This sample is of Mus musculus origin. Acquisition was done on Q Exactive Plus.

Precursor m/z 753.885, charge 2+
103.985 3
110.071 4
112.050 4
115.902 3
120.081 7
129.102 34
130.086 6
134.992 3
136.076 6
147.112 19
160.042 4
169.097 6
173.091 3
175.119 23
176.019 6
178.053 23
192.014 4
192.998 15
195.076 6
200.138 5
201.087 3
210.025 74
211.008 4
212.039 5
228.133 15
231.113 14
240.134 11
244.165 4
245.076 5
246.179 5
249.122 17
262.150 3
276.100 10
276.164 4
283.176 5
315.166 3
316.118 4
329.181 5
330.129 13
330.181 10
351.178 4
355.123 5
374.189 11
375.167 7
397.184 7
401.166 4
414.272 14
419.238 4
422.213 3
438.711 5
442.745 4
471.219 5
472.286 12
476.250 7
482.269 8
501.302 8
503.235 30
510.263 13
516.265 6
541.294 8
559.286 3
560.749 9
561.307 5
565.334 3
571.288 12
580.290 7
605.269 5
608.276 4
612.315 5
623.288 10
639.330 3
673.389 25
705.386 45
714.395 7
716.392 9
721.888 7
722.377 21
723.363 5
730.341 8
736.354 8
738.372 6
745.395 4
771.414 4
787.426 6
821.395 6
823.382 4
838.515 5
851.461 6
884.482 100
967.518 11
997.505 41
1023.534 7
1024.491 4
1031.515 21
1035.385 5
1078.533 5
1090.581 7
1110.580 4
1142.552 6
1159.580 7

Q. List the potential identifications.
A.
* FTVQM[Oxidation]PASQSPAVK 0.99

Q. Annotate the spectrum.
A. y1 = 147.11, y2 = 246.18, y4 = 414.27, y5 = 501.30, y7 = 716.39, y8 = 787.43, y9 = 884.48, y9(2+) = 442.75, y10 = 1031.52, y10(2+) = 516.27, y11 = 1159.58, y11(2+) = 580.29, b2 = 249.12, b4 = 476.25, b5 = 623.29, y1-H2O = 129.10, y1-NH3 = 130.09, y10-CH4SO = 967.52, y11-NH3 = 1142.55, y11-H2O(2+) = 571.29, b2-H2O = 231.11, b3-H2O = 330.18, b5-CH4SO = 559.29, b5-H2O = 605.27, p-CH4SO(2+) = 721.89, int(TVQ) = 329.18, int(VQM[Oxidation]) = 375.17, int(PASQS) = 471.22, immonium F = 120.08

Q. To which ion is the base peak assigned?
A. Assignment for m/z 884.482: y9, i.e. the last 9 residues (PASQSPAVK), charge 1+.